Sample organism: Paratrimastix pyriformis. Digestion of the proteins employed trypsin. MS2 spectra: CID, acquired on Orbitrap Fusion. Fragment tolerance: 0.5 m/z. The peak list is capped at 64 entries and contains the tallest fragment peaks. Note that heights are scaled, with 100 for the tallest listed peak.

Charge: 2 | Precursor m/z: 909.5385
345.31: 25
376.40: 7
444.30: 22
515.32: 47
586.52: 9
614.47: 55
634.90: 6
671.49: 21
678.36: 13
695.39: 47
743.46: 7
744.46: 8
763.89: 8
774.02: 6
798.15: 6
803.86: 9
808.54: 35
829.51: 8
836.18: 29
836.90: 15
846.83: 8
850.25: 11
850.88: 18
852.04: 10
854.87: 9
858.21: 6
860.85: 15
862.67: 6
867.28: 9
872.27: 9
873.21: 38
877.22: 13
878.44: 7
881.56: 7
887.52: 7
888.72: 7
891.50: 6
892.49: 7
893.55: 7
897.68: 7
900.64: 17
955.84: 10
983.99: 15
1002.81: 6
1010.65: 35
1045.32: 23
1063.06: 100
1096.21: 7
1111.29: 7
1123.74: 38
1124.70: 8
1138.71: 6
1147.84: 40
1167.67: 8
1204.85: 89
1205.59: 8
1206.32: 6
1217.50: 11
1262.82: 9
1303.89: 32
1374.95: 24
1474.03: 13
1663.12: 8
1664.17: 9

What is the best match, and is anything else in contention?
1. (tmt)-DVAVGPLELPPVGGLR: 99%

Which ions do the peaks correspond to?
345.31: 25 b1 or y3
376.40: 7 unknown
444.30: 22 b2
515.32: 47 b3
586.52: 9 a4
614.47: 55 b4
634.90: 6 unknown
671.49: 21 b5
678.36: 13 y7-NH3
695.39: 47 y7
743.46: 7 unknown
744.46: 8 unknown
763.89: 8 unknown
774.02: 6 unknown
798.15: 6 unknown
803.86: 9 unknown
808.54: 35 y8
829.51: 8 unknown
836.18: 29 unknown
836.90: 15 unknown
846.83: 8 unknown
850.25: 11 unknown
850.88: 18 unknown
852.04: 10 unknown
854.87: 9 unknown
858.21: 6 unknown
860.85: 15 unknown
862.67: 6 unknown
867.28: 9 unknown
872.27: 9 unknown
873.21: 38 unknown
877.22: 13 unknown
878.44: 7 unknown
881.56: 7 b7
887.52: 7 unknown
888.72: 7 unknown
891.50: 6 unknown
892.49: 7 unknown
893.55: 7 unknown
897.68: 7 unknown
900.64: 17 p-H2O^2
955.84: 10 unknown
983.99: 15 unknown
1002.81: 6 unknown
1010.65: 35 b8
1045.32: 23 unknown
1063.06: 100 unknown
1096.21: 7 unknown
1111.29: 7 unknown
1123.74: 38 b9
1124.70: 8 b9 M+1
1138.71: 6 unknown
1147.84: 40 y11
1167.67: 8 unknown
1204.85: 89 y12
1205.59: 8 unknown
1206.32: 6 unknown
1217.50: 11 unknown
1262.82: 9 unknown
1303.89: 32 y13
1374.95: 24 y14
1474.03: 13 y15 or b13
1663.12: 8 unknown
1664.17: 9 unknown

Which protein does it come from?
Transport protein particle (TRAPP) component (PAPYR_4871, A0ABQ8UJB8), residues 1386 to 1401.

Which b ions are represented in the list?
b2, b3, b4, b5, b7, b8 and b9.